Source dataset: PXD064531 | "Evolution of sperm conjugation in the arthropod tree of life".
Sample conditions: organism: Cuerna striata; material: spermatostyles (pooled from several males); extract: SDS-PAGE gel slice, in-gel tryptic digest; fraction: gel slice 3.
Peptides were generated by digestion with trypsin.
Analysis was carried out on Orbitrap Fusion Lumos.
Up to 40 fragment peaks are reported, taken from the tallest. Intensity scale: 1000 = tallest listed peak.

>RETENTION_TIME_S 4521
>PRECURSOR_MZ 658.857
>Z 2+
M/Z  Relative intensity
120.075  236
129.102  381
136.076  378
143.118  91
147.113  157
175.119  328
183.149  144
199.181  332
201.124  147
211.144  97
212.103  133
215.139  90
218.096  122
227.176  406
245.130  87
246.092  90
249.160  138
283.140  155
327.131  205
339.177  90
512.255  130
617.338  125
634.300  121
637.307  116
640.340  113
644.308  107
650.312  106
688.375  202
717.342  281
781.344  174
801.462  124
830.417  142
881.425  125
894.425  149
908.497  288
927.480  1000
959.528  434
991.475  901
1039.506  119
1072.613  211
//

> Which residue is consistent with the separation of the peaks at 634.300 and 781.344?
Subtraction gives 147.044, which matches the residue mass of methionine (M) with oxidation (147.035).

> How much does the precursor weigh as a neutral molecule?
With 1.00728 as the proton mass, (m/z − 1.00728) × 2 = 1315.699 Da.

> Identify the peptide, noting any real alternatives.
LLVPLM[Oxidation]C[Carbamidomethyl]EAVR, probability 0.99

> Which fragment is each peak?
175.119 is y1, 634.300 is y5, 781.344 is y6, 894.425 is y7, 991.475 is y8, 227.176 is b2, 717.342 is y6-64, 927.480 is y8-64, 908.497 is b8-64, 199.181 is a2

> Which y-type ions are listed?
y1, y5, y6, y7 and y8.

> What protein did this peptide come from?
3-hydroxyacyl-CoA dehydrogenase (g.25892, A0A1B6FJH3, Cuerna arida), residues 217 to 227 (shared; other genes: 1).

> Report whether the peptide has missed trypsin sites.
It has none.